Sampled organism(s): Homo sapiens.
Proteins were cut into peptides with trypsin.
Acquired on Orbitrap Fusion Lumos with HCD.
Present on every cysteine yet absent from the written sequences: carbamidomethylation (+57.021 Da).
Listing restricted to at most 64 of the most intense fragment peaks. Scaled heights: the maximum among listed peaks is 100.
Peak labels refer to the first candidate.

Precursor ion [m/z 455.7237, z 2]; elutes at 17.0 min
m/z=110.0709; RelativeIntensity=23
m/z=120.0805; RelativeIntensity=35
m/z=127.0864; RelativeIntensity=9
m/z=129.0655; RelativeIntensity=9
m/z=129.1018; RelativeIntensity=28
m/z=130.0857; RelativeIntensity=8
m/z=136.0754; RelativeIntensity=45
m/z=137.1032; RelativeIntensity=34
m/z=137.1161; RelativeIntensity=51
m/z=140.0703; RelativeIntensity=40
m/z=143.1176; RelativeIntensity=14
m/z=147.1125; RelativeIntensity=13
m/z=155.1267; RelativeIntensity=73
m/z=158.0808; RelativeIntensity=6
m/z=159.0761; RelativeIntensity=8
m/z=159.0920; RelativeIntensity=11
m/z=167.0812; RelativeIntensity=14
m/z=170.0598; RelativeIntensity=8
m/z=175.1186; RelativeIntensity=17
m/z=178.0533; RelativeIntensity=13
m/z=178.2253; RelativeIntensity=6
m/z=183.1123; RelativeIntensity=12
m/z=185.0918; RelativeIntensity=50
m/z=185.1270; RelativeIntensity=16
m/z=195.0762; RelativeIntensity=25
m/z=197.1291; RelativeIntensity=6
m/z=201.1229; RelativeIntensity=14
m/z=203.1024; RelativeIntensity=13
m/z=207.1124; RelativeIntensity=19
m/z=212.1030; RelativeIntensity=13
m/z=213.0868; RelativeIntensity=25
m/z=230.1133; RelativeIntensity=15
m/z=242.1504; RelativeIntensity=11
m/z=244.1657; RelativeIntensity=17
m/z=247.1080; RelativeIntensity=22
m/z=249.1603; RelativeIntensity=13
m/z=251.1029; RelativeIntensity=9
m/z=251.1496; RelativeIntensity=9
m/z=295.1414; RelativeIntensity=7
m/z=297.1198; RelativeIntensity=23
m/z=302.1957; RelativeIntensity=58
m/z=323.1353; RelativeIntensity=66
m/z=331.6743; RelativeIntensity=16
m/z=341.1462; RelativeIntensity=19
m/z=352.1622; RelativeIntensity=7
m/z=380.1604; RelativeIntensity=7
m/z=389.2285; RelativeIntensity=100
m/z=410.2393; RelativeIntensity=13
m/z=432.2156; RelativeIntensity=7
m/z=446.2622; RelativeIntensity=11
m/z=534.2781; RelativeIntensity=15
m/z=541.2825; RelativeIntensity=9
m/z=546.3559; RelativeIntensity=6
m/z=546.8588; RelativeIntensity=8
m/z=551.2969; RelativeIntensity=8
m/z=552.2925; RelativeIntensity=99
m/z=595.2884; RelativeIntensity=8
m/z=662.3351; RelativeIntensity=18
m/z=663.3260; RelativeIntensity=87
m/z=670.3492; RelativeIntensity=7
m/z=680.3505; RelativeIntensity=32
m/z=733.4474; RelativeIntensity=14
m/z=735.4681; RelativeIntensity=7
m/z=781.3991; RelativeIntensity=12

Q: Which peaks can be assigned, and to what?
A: 155.1267 -> y1 | 302.1957 -> y2 | 389.2285 -> y3 | 552.2925 -> y4 | 680.3505 -> y5 | 781.3991 -> y6 | 137.1161 -> y1-H2O | 534.2781 -> y4-H2O | 662.3351 -> y5-H2O | 663.3260 -> y5-NH3 | 331.6743 -> y5-H2O 2+ | 213.0868 -> b2-H2O | 341.1462 -> b3-H2O | 203.1024 -> a2 | 212.1030 -> TQ-H2O internal | 230.1133 -> TQ internal | 251.1029 -> YS internal | 120.0805 -> F immonium | 136.0754 -> Y immonium

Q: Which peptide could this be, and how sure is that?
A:
* ETQYSFK(+8.01), probability 99%

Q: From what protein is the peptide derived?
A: Kinesin-like protein KIF23 (KIF23, Q02241), residues 70 to 76.